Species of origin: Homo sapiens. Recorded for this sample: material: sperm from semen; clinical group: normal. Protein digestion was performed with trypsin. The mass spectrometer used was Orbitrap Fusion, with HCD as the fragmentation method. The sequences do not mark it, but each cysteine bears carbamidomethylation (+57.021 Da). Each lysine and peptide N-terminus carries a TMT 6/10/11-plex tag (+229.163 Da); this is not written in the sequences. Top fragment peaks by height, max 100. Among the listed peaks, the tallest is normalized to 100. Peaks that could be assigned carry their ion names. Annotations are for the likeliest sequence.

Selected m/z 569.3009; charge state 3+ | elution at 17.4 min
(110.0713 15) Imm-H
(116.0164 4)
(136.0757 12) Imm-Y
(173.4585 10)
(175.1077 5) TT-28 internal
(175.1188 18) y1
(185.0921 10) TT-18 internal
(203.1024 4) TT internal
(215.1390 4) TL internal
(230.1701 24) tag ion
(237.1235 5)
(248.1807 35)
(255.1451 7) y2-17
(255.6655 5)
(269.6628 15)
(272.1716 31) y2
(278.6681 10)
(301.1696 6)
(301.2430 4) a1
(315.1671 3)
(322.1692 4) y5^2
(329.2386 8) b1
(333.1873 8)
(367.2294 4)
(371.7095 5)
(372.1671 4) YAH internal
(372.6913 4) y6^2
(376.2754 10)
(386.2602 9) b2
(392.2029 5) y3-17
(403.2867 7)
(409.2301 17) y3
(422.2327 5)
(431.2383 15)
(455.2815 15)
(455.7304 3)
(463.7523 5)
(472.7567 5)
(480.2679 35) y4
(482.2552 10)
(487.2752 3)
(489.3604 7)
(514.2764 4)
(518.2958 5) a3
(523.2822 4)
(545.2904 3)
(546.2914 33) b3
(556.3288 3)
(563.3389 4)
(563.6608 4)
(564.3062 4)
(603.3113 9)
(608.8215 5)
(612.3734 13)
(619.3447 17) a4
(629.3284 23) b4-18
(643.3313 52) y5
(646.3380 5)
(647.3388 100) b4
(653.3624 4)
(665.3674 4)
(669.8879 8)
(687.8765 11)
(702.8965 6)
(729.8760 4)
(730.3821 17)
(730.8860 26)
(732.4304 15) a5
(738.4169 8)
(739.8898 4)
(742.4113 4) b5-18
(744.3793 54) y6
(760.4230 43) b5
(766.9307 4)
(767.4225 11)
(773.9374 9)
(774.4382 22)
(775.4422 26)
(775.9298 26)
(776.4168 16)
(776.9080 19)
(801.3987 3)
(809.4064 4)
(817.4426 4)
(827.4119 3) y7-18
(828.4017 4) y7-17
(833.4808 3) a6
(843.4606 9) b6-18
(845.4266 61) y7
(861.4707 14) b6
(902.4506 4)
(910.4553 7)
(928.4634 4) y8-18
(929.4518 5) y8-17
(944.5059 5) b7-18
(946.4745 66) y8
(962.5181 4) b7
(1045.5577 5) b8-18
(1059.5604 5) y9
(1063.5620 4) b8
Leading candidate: VGCTLTTTYAHPR (confidence 99%)
Modifications: only the fixed ones; Mass error: -0.7 ppm; Bonds covered: 12 of 12; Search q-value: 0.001; Protein: Tektin-3 (TEKT3, Q9BXF9); Protein positions: 4-16; Protein's organism: Homo sapiens; Observed mass: 1704.881 Da; Order not fixed by the main ion series: none